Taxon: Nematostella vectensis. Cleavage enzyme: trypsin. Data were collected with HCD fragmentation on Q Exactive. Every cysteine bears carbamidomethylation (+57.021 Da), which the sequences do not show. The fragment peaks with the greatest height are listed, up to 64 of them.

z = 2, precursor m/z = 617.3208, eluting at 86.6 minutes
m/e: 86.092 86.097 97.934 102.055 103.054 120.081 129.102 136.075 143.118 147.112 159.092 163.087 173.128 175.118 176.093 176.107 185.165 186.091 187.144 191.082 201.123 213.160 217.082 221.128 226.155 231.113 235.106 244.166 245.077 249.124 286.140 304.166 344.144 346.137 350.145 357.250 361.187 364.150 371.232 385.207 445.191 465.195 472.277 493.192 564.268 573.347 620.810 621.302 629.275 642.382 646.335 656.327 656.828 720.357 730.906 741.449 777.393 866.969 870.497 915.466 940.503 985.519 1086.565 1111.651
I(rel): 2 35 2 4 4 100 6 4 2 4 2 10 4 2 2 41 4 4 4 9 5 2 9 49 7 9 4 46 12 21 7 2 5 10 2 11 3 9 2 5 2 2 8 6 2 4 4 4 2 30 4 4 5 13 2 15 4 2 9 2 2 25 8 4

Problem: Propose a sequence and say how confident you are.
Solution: {"FTDEVGIDLPK": "confident"}

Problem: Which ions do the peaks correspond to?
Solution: F immonium (120.081); a2 (221.128); y2 (244.166); L/I immonium (86.097); y6 (642.382); y9 (985.519); b2 (249.124); y7 (741.449); internal DE (245.077); y3 (357.250); b3-H2O (346.137); internal TD (217.082); y8 (870.497); b3 (364.150); b2-H2O (231.113); y10 (1086.565); y4 (472.277); internal EVG (286.140); y2-H2O (226.155); y1-H2O (129.102); b4 (493.192); internal VGID (385.207); internal DEV (344.144); y1 (147.112); E immonium (102.055); a4 (465.195); y7(2+) (371.232); internal TDEV (445.191)

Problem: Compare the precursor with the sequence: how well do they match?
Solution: Taking 617.3217 as the calculated m/z, the error equals -1.5 ppm.